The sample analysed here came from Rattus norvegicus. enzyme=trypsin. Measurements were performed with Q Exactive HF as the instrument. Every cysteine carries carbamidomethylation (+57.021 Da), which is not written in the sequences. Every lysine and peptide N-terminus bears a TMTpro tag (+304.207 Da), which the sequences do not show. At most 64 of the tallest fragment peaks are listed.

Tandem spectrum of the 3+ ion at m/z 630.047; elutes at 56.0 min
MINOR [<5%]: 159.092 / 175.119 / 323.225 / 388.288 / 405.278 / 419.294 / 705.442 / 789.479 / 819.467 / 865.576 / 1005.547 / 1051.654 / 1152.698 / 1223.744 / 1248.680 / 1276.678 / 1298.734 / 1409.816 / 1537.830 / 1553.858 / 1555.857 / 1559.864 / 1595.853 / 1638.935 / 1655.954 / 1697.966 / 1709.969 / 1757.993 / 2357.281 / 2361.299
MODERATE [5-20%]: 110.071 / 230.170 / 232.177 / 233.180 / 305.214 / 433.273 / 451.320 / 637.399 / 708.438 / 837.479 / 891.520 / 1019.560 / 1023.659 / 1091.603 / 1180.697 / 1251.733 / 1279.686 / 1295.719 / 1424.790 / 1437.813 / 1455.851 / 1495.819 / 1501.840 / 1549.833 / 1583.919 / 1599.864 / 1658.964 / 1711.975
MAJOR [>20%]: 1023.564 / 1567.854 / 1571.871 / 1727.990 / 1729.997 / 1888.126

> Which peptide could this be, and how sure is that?
QKWEAWK
Confidence: high, 99%

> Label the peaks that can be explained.
451.320,y1
637.399,y2
708.438,y3
837.479,y4
1023.564,y5
1455.851,y6
433.273,b1
865.576,b2
1051.654,b3
1180.697,b4
1251.733,b5
1437.813,b6
819.467,y4-H2O
1005.547,y5-H2O
405.278,a1
1023.659,a3
1152.698,a4
1223.744,a5
1409.816,a6
1888.126,p
159.092,immonium W
305.214,whole tag

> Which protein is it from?
Acyl-CoA-binding domain-containing protein 6 (Acbd6, Q5RJK8), residues 94 to 100.

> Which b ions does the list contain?
b1, b2, b3, b4, b5 and b6.